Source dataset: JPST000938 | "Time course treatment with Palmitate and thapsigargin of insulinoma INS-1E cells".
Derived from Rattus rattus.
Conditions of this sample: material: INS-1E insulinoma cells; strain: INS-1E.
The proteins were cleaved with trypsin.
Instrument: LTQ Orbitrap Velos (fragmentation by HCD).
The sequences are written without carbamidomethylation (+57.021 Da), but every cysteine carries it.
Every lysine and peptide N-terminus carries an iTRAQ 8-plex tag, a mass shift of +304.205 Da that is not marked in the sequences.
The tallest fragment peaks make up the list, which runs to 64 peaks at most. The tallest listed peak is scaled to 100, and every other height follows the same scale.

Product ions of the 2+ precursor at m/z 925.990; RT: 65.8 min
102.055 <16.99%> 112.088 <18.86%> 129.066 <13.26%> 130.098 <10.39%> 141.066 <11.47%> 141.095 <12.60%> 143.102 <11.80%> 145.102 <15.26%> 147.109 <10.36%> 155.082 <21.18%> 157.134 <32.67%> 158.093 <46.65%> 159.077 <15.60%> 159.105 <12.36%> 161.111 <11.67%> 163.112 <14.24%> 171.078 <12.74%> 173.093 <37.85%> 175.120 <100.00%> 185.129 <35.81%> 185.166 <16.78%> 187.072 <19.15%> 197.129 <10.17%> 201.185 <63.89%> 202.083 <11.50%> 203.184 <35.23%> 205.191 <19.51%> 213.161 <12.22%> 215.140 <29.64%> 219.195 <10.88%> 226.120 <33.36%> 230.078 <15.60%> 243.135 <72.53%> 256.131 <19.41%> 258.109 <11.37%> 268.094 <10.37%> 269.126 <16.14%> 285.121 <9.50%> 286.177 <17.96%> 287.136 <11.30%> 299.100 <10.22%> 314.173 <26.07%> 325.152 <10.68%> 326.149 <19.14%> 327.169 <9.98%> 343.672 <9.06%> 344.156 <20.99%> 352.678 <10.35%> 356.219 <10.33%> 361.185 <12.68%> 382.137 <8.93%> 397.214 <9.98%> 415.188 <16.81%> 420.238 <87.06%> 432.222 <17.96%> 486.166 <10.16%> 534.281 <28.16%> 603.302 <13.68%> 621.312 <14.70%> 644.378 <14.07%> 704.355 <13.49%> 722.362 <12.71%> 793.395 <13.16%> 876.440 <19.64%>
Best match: DNSTATALELVAGER [confident]
Elemental formula: C70[13C]7H131N22[15N]O29
Monoisotopic mass: 1849.9688 Da
Intensity explained: 41%
Bonds covered: 9 of 14
Peak identities: Imm-E at 102.055, Imm-R-NH3 at 112.088, y1-NH3 at 158.093, y1 at 175.120, AGE internal at 258.109, TAL internal at 286.177, y2-NH3 at 287.136, ALE internal at 314.173, y3-NH3 at 344.156, LEL internal at 356.219, y3 at 361.185, y4-NH3 at 415.188, b1 at 420.238, y4 at 432.222, b2 at 534.281, b3-H2O at 603.302, b3 at 621.312, y6 at 644.378, b4-H2O at 704.355, b4 at 722.362, b5 at 793.395, b6-H2O at 876.440